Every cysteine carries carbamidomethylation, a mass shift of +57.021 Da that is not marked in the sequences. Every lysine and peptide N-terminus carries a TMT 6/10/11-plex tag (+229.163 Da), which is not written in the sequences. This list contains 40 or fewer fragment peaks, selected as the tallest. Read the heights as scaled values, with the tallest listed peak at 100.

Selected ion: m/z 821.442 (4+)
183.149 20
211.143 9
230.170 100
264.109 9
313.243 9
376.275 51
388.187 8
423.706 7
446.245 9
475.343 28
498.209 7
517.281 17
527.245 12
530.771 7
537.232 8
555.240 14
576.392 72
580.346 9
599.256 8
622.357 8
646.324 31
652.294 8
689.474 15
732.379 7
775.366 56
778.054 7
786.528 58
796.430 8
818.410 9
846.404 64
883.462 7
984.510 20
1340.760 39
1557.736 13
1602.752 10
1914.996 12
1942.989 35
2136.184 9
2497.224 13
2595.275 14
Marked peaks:
376.28,y1 +K
475.34,y2 +V
576.39,y3 +T
689.47,y4 +I
786.53,y5 +P
622.36,y10++
1340.76,y11 +P
2136.18,y16
446.25,b2 +SE
517.28,b3 +A
646.32,b4 +E
775.37,b5 +E
846.40,b6 +A
1942.99,b14
2497.22,b20
818.41,a6
1915.00,a14
183.15,internal PI-CO
211.14,internal PI
555.24,internal PPGSSE
230.17,cleaved tag
Peptide call: SEAEEAITSFN[Ammonia-loss]GHKPPGSSEPITVK
How sure: fair, 70%
Competing matches: -
Neutral mass: 3281.739 Da

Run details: The sample is from Mus musculus. Ex vivo enhanced RNA interactome capture (eRIC) was used to define the RNA-bound proteomes of mouse brain, kidney and liver, comparing UV-crosslinked organ cryosections with non-crosslinked controls and with the total proteome input. Recorded for this sample: strain: C57BL/6J; genotype: wild type. Protease used: trypsin. Instrument used: Orbitrap Fusion Lumos.